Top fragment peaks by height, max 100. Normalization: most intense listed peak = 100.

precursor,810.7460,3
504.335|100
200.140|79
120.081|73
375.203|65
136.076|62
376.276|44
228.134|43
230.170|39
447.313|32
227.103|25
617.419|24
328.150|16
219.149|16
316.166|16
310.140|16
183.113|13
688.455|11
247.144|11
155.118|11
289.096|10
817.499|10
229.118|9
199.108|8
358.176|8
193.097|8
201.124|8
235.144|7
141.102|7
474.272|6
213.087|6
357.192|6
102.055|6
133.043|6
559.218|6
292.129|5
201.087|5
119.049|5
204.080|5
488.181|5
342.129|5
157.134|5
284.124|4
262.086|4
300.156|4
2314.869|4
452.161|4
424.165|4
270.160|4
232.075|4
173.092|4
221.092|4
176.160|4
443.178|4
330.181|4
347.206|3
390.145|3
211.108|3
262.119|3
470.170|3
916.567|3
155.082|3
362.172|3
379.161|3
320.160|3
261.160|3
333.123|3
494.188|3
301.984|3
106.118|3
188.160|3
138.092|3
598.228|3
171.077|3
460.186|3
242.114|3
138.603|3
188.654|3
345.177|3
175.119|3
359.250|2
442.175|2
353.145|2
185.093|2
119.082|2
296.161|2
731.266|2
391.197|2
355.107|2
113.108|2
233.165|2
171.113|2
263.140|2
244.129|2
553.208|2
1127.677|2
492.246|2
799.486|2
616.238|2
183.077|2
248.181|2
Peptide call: NLFVFDPETC[Carbamidomethyl]AGYVEAIGAK[TMT6plex] [0.99]
Mods: carbamidomethylation on C10 and a TMT 6/10/11-plex tag on K20; Formula: C108[13C]4H169N24[15N]O33S; Theoretical neutral mass: 2429.2140 Da; Explained intensity: 85%; Backbone bonds with an ion: 10 of 19; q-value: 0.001; Observed mass: 2429.216 Da; Order not shown by the fragments: N1-L2, F5-Y13
Marked peaks: 504.335 y3, 200.140 a2, 120.081 imm. F, 375.203 b3, 136.076 imm. Y, 376.276 y1, 228.134 b2, 230.170 whole tag, 447.313 y2, 227.103 PE internal, 617.419 y4, 328.150 PET internal, 219.149 FV-CO internal, 310.140 PET-H2O internal, 688.455 y5, 247.144 FV internal, 289.096 C[Carbamidomethyl]AG internal, 817.499 y6, 229.118 VE internal, 199.108 PE-CO internal, 358.176 b3-NH3, 193.097 GY-CO internal, 201.124 VE-CO internal, 235.144 YV-CO internal, 474.272 b4, 213.087 DP internal, 357.192 b3-H2O, 102.055 imm. E, 133.043 imm. C(cam), 559.218 PETC[Carbamidomethyl]A internal, 292.129 AGY internal, 201.087 EA internal, 204.080 C[Carbamidomethyl]A-CO internal, 488.181 PETC[Carbamidomethyl] internal, 342.129 DPE internal, 262.086 TC[Carbamidomethyl] internal, 300.156 VEA internal, 452.161 C[Carbamidomethyl]AGY internal, 232.075 C[Carbamidomethyl]A internal, 173.092 EA-CO internal, 221.092 GY internal, 443.178 DPET internal, 347.206 a3, 390.145 TC[Carbamidomethyl]AG internal, 211.108 b2-NH3, 916.567 y7, 362.172 VFD internal, 320.160 GYV internal, 261.160 LF internal, 333.123 TC[Carbamidomethyl]A internal, 359.250 y1-NH3, 185.093 DP-CO internal, 391.197 AGYV internal, 233.165 LF-CO internal, 171.113 IG internal, 263.140 YV internal, 799.486 y6-H2O, 616.238 PETC[Carbamidomethyl]AG internal, 183.077 EA-H2O internal

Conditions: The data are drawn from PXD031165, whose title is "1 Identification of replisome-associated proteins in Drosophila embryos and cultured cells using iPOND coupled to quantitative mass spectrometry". Sample origin: Drosophila melanogaster. Experimental condition: material: whole embryos; time: 3-5 h after egg laying (post-MZT); extract: iPOND streptavidin pull-down of EdU-labelled nascent chromatin; multiplexed conditions: EdU pulse and thymidine chase replicates. The proteins underwent trypsin digestion. The method of fragmentation was HCD.